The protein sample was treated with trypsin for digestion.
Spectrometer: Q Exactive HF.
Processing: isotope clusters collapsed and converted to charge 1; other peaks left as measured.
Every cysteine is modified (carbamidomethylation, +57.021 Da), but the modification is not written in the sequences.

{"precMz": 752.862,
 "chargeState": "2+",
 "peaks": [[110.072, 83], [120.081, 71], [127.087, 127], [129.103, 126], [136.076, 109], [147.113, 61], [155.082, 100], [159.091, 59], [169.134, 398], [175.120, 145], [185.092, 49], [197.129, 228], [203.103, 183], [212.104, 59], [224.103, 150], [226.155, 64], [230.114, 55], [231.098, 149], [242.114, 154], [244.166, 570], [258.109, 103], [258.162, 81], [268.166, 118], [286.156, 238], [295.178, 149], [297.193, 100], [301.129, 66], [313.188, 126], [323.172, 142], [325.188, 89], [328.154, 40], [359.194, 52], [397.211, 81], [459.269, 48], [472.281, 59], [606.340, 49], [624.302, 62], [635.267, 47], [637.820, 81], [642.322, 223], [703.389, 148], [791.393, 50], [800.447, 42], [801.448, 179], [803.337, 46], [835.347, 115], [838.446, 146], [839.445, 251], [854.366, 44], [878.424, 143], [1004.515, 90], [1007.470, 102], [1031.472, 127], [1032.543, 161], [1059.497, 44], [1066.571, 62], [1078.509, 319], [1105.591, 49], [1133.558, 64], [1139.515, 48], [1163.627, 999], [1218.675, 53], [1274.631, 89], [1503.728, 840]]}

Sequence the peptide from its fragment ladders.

Precursor: m/z 752.862; charge: 2+; neutral mass: 1503.709 Da.

The y ladder begins at 19.018 (water plus a proton) and is read from the C-terminus:
y1 147.113: +128.095 = K
y2 244.166: +97.053 = P
y3 359.194: +115.028 = D
y4 472.281: +113.087 = L/I
y 791.393: +319.112 = residues left unassigned
y 878.424: +87.031 = S
y 1007.470: +129.046 = E
y 1078.509: +71.039 = A
y 1274.631: +196.122 = a gap (could be P + V, in either order)
Last y -> MH+ (whole peptide): 230.09 = a gap (could be E + T, in either order)

Reading from the N-terminal end, the b series starts at a proton (1.007):
b2 231.098: +230.091 = a gap (could be E + T, or M + V, in either order)
b3 328.154: +97.056 = P

From b 328.154, y 1078.509 and the neutral mass: 99.06 = V

So far the sequence reads [gap 230.091]PVAES[gap 319.112]LDPK, with masses in place of the unread parts. Any L could be I.

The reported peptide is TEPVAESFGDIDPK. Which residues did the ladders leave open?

The gap of 230.091 is TE, calculated 230.090.
The gap of 319.112 is FGD, calculated 319.117.
The whole peptide comes to 1503.709 Da, against 1503.709 measured.

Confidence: almost certain, 99%
Fragment matches:
m/z 244.166: y2
m/z 1078.509: y10
m/z 203.103: a2
m/z 231.098: b2
m/z 878.424: y8
m/z 129.103: y1-H2O
m/z 268.166: int. PVA
m/z 1007.470: y9
m/z 1274.631: y12
m/z 397.211: int. EPVA
m/z 637.820: y12^2
m/z 120.081: immonium F
m/z 226.155: y2-H2O
m/z 147.113: y1
m/z 472.281: y4
m/z 359.194: y3
m/z 791.393: y7
m/z 328.154: b3